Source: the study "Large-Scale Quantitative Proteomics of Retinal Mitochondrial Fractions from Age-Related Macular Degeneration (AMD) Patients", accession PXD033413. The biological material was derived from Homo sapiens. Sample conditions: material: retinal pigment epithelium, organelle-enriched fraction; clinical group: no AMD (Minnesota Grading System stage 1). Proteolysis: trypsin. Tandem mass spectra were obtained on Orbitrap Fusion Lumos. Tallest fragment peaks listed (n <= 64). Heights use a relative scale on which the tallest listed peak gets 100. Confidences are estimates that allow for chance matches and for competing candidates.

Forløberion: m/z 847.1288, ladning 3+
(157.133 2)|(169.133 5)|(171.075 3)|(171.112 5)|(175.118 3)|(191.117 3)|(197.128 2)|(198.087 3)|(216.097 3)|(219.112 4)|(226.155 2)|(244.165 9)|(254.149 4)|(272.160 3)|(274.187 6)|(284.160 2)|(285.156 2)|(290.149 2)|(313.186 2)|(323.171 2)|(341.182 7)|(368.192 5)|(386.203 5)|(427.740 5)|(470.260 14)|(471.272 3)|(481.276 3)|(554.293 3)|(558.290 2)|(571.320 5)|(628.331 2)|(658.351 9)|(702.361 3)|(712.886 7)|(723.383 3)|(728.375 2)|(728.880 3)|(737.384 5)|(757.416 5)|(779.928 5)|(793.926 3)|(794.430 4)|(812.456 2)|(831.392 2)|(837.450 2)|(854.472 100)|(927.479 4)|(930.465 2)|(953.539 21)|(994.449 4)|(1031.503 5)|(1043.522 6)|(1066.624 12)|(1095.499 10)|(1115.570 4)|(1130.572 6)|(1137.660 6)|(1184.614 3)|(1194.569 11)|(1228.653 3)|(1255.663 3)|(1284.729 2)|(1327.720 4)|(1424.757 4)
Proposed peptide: IGTSPVKEDKEAFAIVPVSPAEVR
Confidence: 0.99
Mods: none
Explained intensity: 68%
Backbone bonds with an ion: 15 of 23
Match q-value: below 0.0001
Protein match: Inositol 1,4,5-trisphosphate-gated calcium channel ITPR1 (ITPR1, Q14643)
Protein positions: 418-441
Neutral mass: 2538.365 Da
Order taken from the database: I1-G2, S4-E8, K10-E11, P20-E22
Fragment matches: 175.12 [y1] | 274.19 [y2] | 571.32 [y5] | 658.35 [y6] | 757.42 [y7] | 854.47 [y8] | 427.74 [y8++] | 953.54 [y9] | 1066.62 [y10] | 1137.66 [y11] | 1284.73 [y12] | 171.11 [b2] | 272.16 [b3] | 812.46 [b8] | 927.48 [b9] | 1184.61 [b11] | 1255.66 [b12] | 628.33 [b12++] | 737.38 [b14++] | 793.93 [b15++] | 386.20 [y3-NH3] | 554.29 [y5-NH3] | 837.45 [y8-NH3] | 254.15 [b3-H2O] | 341.18 [b4-H2O] | 728.38 [b14-H2O++] | 244.17 [a3] | 169.13 [PV-CO internal] | 191.12 [AF-CO internal] | 197.13 [PV internal] | 219.11 [AF internal] | 284.16 [SPV internal] | 290.15 [AFA internal] | 728.88 [b14-H2O++ 13C] | 794.43 [b15++ 13C]
Probable co-eluting peptide: GINTLVTYDM(+15.99)VPEPK [z=2] - 285.16 [b3] | 470.26 [y4] | 831.39 [y7] | 994.45 [y8] | 1095.50 [y9] | 1194.57 [y10]